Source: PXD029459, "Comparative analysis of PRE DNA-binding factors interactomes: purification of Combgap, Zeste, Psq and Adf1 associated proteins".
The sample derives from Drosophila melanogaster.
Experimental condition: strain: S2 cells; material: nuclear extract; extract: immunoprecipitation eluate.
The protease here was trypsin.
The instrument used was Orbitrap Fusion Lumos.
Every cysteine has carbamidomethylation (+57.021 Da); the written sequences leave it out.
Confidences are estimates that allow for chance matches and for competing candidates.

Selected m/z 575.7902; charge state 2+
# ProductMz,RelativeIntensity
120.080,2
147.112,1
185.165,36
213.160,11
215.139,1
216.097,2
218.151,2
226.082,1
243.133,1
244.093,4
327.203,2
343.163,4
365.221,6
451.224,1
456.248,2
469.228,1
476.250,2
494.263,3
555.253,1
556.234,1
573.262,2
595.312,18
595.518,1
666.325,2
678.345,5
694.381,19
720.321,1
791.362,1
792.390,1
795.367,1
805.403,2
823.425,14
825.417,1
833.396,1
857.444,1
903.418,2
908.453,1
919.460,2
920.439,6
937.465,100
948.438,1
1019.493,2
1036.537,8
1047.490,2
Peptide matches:
- ELLESQFER, 0.90
Modified residues: none
Formula: C50H79N13O18
Matched intensity: 4%
Bonds covered: 4 of 8
Neutral mass: 1149.566 Da
Residues whose order the peaks leave open: E1-L2, S5-Q6, F7-R9
Ion assignments: 120.080 (Imm-F), 215.139 (a2), 243.133 (b2), 451.224 (y3), 666.325 (y5), 795.367 (y6), 908.453 (y7)